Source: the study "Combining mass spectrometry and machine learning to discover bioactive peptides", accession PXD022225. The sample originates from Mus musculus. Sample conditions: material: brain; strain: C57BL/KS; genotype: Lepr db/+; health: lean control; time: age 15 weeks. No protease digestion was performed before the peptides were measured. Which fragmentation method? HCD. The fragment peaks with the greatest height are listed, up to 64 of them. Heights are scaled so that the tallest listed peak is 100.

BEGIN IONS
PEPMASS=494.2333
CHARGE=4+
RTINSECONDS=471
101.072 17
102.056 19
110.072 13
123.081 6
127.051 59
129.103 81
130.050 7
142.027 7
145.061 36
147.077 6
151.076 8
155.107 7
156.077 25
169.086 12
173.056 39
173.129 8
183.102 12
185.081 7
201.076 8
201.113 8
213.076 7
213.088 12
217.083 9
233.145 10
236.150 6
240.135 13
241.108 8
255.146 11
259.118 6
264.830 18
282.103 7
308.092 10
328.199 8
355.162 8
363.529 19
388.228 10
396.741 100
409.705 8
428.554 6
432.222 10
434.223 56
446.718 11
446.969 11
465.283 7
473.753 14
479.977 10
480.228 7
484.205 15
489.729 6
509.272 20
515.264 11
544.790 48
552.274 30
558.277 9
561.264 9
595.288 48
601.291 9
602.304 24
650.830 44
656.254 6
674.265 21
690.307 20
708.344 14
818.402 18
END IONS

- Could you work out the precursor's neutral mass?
  1972.904 Da, i.e. (m/z − 1.00728) × 4.

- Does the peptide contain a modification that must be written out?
  None to report.

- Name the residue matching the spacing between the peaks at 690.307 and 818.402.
  Gap: 128.095 | Match: lysine (K) | Residue mass: 128.095

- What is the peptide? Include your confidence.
  GDEEKDPDAAKKEEERQ
ID confidence: 0.99
Next best: nothing close

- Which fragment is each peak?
  101.072 [immonium Q], 102.056 [immonium E], 130.050 [y1-NH3], 145.061 [a2], 147.077 [y1], 173.056 [b2], 355.162 [int PDAA], 363.529 [y9+++], 409.705 [y6++], 432.222 [y3], 434.223 [y11+++], 473.753 [y7++], 479.977 [y16++++], 480.228 [y16++++ 13C], 489.729 [precursor-H2O++++], 509.272 [y8++], 515.264 [y13+++], 544.790 [y9++], 558.277 [y14+++], 561.264 [y4], 601.291 [y15+++], 602.304 [y10++], 650.830 [y11++], 656.254 [b6-H2O], 674.265 [b6], 690.307 [y5], 708.344 [y12++], 818.402 [y6]